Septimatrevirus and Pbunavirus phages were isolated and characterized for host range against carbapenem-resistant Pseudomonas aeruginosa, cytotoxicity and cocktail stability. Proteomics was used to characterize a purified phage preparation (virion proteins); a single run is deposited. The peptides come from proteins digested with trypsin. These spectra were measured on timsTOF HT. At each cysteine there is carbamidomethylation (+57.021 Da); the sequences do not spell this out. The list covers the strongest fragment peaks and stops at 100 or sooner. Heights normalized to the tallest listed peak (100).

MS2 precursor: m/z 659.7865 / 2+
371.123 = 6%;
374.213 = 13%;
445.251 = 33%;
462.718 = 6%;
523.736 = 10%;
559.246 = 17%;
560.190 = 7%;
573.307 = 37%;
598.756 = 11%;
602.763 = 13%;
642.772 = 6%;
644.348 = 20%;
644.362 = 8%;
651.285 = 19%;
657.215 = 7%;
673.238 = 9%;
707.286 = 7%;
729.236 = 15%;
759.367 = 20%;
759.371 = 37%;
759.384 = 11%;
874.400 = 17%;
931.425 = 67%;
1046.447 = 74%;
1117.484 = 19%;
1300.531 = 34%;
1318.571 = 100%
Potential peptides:
1) NSADGDDAQAAQR [0.99]
Elemental formula: C49H79N19O24
Theoretical neutral mass: 1317.5545 Da
Precursor mass error: +3.0 ppm
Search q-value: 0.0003
Measured neutral mass: 1317.558 Da
Peak assignments:
| m/z | ion |
|---|---|
| 374.213 | y3 |
| 445.251 | y4 |
| 573.307 | y5 |
| 644.348 | y6 |
| 759.371 | y7 |
| 874.400 | y8 |
| 931.425 | y9 |
| 1046.447 | y10 |
| 1117.484 | y11 |
| 559.246 | y11^2 |
| 602.763 | y12^2 |
| 560.190 | b6 |
| 371.123 | b4-NH3 |
| 657.215 | b7-H2O |
| 729.236 | b8-NH3 |